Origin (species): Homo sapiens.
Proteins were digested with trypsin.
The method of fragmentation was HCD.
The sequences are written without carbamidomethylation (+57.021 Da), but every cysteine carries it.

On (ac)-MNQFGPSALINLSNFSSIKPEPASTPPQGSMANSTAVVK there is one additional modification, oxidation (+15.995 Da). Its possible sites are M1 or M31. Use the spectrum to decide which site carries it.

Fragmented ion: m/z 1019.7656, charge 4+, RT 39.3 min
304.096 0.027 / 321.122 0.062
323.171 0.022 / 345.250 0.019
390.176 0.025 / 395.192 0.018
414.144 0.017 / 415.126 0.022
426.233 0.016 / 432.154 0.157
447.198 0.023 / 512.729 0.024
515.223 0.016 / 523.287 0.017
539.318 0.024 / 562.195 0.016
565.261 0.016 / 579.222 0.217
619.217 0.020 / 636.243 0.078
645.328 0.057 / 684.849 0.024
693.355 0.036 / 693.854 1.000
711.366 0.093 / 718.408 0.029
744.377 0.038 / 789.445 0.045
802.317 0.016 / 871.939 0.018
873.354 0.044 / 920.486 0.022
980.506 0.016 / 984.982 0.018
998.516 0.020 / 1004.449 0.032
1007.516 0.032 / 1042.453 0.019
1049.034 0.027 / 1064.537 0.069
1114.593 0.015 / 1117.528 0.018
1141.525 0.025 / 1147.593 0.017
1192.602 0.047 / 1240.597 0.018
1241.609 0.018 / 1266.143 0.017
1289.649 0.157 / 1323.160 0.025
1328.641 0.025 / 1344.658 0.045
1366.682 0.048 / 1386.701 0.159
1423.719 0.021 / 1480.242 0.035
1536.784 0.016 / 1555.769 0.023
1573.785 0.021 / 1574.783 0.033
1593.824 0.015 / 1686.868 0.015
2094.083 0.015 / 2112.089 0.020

Ion evidence (b4 at 579.222, y14²⁺ at 693.854 and y14 at 1386.701) fits M1, not M31. It is on M1, making the peptide (ac)-M(ox)NQFGPSALINLSNFSSIKPEPASTPPQGSMANSTAVVK.

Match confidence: 90%
Ion assignments: {"304.096": "b2", "323.171": "int PPQ", "345.250": "y3", "390.176": "int NQF", "395.192": "int PEPA", "414.144": "b3-H2O", "415.126": "b3-NH3", "432.154": "b3", "447.198": "int NQFG", "515.223": "b4-CH4SO", "562.195": "b4-NH3", "579.222": "b4", "619.217": "b5-NH3", "636.243": "b5", "645.328": "y13²⁺", "684.849": "y14-H2O²⁺", "693.854": "y14²⁺", "718.408": "y7", "744.377": "y15²⁺", "789.445": "y8", "802.317": "b7-H2O", "871.939": "y18²⁺", "873.354": "b8-H2O", "920.486": "y9", "984.982": "y20²⁺", "1004.449": "b9", "1007.516": "y10", "1049.034": "y21²⁺", "1064.537": "y11", "1117.528": "b10", "1147.593": "y34³⁺", "1192.602": "y12", "1266.143": "y25²⁺", "1289.649": "y13", "1323.160": "y26²⁺", "1344.658": "b12", "1366.682": "y27²⁺", "1386.701": "y14", "1480.242": "y29²⁺", "1536.784": "y30²⁺", "1574.783": "y16"}